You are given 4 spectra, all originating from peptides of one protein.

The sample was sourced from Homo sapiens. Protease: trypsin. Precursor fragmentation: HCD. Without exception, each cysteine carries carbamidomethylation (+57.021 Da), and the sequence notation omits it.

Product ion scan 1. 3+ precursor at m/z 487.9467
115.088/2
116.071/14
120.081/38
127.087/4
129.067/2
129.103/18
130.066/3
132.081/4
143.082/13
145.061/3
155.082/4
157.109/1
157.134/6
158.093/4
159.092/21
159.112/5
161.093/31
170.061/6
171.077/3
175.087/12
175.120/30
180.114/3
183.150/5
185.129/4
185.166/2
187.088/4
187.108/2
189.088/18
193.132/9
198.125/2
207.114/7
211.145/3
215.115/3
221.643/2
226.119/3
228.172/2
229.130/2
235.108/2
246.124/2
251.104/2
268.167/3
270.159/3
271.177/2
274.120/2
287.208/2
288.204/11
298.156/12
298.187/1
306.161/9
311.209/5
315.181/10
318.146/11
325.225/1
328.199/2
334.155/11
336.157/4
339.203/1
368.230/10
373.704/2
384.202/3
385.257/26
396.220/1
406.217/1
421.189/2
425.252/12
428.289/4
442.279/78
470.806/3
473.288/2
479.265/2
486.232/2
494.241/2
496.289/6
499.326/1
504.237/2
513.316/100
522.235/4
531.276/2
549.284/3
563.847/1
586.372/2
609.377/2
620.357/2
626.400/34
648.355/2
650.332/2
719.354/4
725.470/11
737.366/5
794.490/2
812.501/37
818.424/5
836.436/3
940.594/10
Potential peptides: {"TSFWKSVLAGPLR": "99%"}
Labelled peaks: {"120.08": "Imm-F", "127.09": "GP-CO internal", "129.07": "AG internal", "155.08": "GP internal", "157.11": "y1-H2O", "157.13": "LA-CO internal", "158.09": "y1-NH3", "159.09": "Imm-W", "159.11": "SV-CO internal", "161.09": "a2", "171.08": "b2-H2O", "175.12": "y1", "183.15": "PL-CO internal", "185.13": "LA internal", "187.11": "SV internal", "189.09": "b2", "193.13": "y3++", "207.11": "SF-CO internal", "211.15": "PL internal", "221.64": "y4++", "226.12": "AGP internal", "235.11": "SF internal", "268.17": "GPL internal", "271.18": "y2-NH3", "288.20": "y2", "306.16": "FW-CO internal", "315.18": "WK internal", "318.15": "b3-H2O", "334.16": "FW internal", "336.16": "b3", "339.20": "LAGP internal", "368.23": "y3-NH3", "385.26": "y3", "421.19": "SFW internal", "425.25": "y4-NH3", "428.29": "KSVL internal", "442.28": "y4", "470.81": "y9++", "494.24": "a4", "496.29": "y5-NH3", "513.32": "y5", "522.24": "b4", "549.28": "SFWK internal", "563.85": "y10++", "609.38": "y6-NH3", "626.40": "y6", "650.33": "b5", "719.35": "b6-H2O", "725.47": "y7", "737.37": "b6", "794.49": "y8-H2O", "812.50": "y8", "818.42": "b7-H2O", "836.44": "b7", "940.59": "y9"}

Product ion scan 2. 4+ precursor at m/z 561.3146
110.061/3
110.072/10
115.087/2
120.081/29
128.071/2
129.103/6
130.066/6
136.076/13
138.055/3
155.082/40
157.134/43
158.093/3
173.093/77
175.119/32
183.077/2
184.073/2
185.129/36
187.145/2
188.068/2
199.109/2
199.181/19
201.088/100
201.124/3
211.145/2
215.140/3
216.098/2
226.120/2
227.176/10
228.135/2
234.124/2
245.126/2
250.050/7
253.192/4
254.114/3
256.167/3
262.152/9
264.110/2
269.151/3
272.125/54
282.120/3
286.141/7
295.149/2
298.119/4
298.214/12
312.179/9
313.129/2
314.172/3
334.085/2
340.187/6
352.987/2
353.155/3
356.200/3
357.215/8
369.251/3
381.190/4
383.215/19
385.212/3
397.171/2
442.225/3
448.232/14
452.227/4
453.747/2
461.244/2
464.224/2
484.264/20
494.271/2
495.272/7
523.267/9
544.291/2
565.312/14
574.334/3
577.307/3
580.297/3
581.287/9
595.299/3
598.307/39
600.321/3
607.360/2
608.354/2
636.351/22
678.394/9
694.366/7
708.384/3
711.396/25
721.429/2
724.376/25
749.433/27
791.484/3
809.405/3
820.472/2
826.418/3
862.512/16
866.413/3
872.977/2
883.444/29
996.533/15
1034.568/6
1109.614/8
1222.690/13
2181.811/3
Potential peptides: {"AEALLAAGSHVIILGDLNTAHR": "99%"}
Labelled peaks: {"110.07": "Imm-H", "157.13": "AL-CO internal", "158.09": "y1-NH3", "173.09": "a2", "175.12": "y1", "183.08": "b2-H2O", "185.13": "AL internal", "199.18": "LL-CO internal", "201.09": "b2", "216.10": "NT internal", "227.18": "LL internal", "228.14": "LN internal", "234.12": "y4-NH3++", "254.11": "b3-H2O", "256.17": "LAA internal", "264.11": "GSH-H2O internal", "272.13": "b3", "282.12": "GSH internal", "286.14": "LGD internal", "295.15": "y8+++", "298.21": "ALL internal", "312.18": "y2", "314.17": "EAL internal", "353.16": "AGSH internal", "356.20": "y6++", "357.22": "a4", "369.25": "ALLA internal", "381.19": "GSHV internal", "383.22": "y3", "385.21": "b4", "442.23": "y8++", "461.24": "b10++", "484.26": "y4", "580.30": "y5-H2O", "581.29": "y5-NH3", "598.31": "y5", "694.37": "y6-NH3", "711.40": "y6", "826.42": "y7", "866.41": "y8-NH3", "872.98": "y17++", "883.44": "y8", "996.53": "y9", "1034.57": "b21++", "1109.61": "y10", "1222.69": "y11"}

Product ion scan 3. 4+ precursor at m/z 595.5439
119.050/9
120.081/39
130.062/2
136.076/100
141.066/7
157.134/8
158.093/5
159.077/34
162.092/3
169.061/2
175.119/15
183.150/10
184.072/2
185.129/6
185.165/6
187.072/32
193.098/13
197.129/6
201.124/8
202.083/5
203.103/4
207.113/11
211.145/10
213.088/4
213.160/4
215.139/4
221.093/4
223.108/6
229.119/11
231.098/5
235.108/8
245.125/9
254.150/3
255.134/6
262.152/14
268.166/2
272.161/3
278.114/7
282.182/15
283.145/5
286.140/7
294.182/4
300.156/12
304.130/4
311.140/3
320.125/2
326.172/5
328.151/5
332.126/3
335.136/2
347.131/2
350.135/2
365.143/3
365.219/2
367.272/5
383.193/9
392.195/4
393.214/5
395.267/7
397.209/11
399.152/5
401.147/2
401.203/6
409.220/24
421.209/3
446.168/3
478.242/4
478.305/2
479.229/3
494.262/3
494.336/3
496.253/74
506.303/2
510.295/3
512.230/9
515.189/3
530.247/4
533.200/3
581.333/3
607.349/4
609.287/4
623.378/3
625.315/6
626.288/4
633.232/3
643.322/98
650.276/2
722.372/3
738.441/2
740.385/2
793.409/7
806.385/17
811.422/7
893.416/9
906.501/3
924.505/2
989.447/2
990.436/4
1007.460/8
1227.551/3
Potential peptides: {"DALTEPLAIVEGYNSYFSFSR": "99%"}
Labelled peaks: {"120.08": "Imm-F", "136.08": "Imm-Y", "157.13": "AL-CO internal", "158.09": "y1-NH3", "159.08": "a2", "169.06": "b2-H2O", "175.12": "y1", "183.15": "PL-CO internal", "184.07": "NS-H2O internal", "185.13": "AL internal", "185.17": "IV-CO internal", "187.07": "b2", "193.10": "GY-CO internal", "197.13": "LT-H2O internal", "201.12": "VE-CO internal", "202.08": "NS internal", "203.10": "TE-CO internal", "207.11": "FS-CO internal", "211.15": "PL internal", "213.09": "TE-H2O internal", "213.16": "IV internal", "215.14": "LT internal", "221.09": "GY internal", "229.12": "VE internal", "231.10": "TE internal", "235.11": "FS internal", "245.13": "y2-NH3", "262.15": "y2", "272.16": "a3", "278.11": "YN internal", "282.18": "PLA internal", "283.15": "YF-CO internal", "286.14": "VEG internal", "300.16": "b3", "311.14": "YF internal", "328.15": "TEP internal", "332.13": "EGY-H2O internal", "335.14": "GYN internal", "350.14": "EGY internal", "383.19": "b4-H2O", "392.20": "y3-NH3", "395.27": "PLAI internal", "401.20": "b4", "409.22": "y3", "478.24": "y4-H2O", "479.23": "y4-NH3", "494.34": "PLAIV internal", "496.25": "y4", "530.25": "b5", "609.29": "b6-H2O", "623.38": "PLAIVE internal", "625.32": "y5-H2O", "643.32": "y5", "722.37": "b7-H2O", "740.39": "b7", "793.41": "b8-H2O", "806.39": "y6", "811.42": "b8", "893.42": "y7", "906.50": "b9-H2O", "924.51": "b9", "989.45": "y8-H2O", "990.44": "y8-NH3", "1007.46": "y8", "1227.55": "y10"}

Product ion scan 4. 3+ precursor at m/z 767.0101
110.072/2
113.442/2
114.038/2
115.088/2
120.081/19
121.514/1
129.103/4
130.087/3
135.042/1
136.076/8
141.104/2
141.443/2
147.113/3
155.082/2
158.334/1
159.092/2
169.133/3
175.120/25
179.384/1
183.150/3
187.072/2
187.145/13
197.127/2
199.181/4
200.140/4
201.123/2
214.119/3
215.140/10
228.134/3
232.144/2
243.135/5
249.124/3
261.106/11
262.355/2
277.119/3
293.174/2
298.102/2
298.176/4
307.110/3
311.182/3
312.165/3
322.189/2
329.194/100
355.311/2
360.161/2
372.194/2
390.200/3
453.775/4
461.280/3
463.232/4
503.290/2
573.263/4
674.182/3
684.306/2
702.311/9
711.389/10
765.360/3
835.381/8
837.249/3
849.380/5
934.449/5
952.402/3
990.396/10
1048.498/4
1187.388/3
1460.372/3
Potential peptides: {"PIDHWDAVNLECFEEDPGR": "99%"}
Labelled peaks: {"110.07": "Imm-H", "120.08": "Imm-F", "155.08": "PG internal", "159.09": "Imm-W", "175.12": "y1", "183.15": "a2", "187.07": "DA internal", "200.14": "NL-CO internal", "214.12": "VN internal", "215.14": "LE-CO internal", "228.13": "NL internal", "232.14": "y2", "243.14": "LE internal", "249.12": "FE-CO internal", "277.12": "FE internal", "298.18": "a3", "311.18": "y3-H2O", "312.17": "y3-NH3", "329.19": "y3", "463.23": "b4", "573.26": "y5", "684.31": "y6-H2O", "702.31": "y6", "835.38": "b7", "849.38": "y7", "934.45": "b8", "1048.50": "b9"}

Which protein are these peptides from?
DNA-(apurinic or apyrimidinic site) endonuclease 2 (APEX2, Q9UBZ4).

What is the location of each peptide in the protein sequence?
DALTEPLAIVEGYNSYFSFSR (54-74), AEALLAAGSHVIILGDLNTAHR (182-203), PIDHWDAVNLECFEEDPGR (204-222), TSFWKSVLAGPLR (453-465).

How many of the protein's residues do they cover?
14% of the protein: 75 of 518 residues.